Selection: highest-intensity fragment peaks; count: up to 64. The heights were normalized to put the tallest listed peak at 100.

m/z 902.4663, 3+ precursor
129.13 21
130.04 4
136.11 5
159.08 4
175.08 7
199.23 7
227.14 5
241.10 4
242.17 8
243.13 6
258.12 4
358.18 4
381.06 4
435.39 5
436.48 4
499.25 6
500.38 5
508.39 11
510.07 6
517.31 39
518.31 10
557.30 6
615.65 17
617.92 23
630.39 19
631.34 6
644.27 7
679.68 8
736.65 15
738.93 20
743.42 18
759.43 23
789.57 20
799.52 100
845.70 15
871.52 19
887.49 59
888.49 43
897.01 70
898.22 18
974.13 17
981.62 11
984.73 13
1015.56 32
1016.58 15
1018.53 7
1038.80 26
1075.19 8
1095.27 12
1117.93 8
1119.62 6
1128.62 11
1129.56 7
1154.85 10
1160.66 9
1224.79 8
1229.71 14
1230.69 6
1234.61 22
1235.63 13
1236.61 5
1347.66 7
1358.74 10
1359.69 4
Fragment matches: 175.08 is y1 +R | 517.31 is y5 | 630.39 is y6 +L | 759.43 is y7 +E | 887.49 is y8 +Q | 1015.56 is y9 +K | 508.39 is y9++ | 1128.62 is y10 +L | 1229.71 is y11 +T | 615.65 is y11++ | 1358.74 is y12 +E | 736.65 is y13++ +I | 1075.19 is y19++ | 1224.79 is y23++ | 258.12 is b2 +TR | 557.30 is b6 | 644.27 is b7 +S | 743.42 is b8 +V | 871.52 is b9 +Q | 1018.53 is b10 +F | 1119.62 is b11 +T | 1234.61 is b12 +D | 617.92 is b12++ | 1347.66 is b13 +I | 738.93 is b14++ +E | 789.57 is b15++ +T | 974.13 is b18++ +LKQ | 1038.80 is b19++ +E | 1095.27 is b20++ +L | 499.25 is y5-H2O | 241.10 is b2-NH3 | 518.31 is y5 isotope | 631.34 is y6 isotope | 888.49 is y8 isotope | 1016.58 is y9 isotope | 1129.56 is y10 isotope | 1230.69 is y11 isotope | 1235.63 is b12 isotope | 1359.69 is y12 isotope
Possible sequences:
#1 TRGGGQSVQFTDIETLKQELPTGSR 99%
Molecular formula: C114H189N35O41; Calculated monoisotopic mass: 2704.3780 Da; Error: -0.4 ppm; Matched intensity: 63%; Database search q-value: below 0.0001; Observed mass: 2704.377 Da; Residues whose order the peaks leave open: T1-R2, G3-Q6, P21-S24

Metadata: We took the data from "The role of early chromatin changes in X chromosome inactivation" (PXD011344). The origin of the sample is Mus musculus. Digestion: trypsin. These are HCD spectra acquired on Orbitrap Fusion. Fragment masses are of low resolution, good to about 0.5 m/z.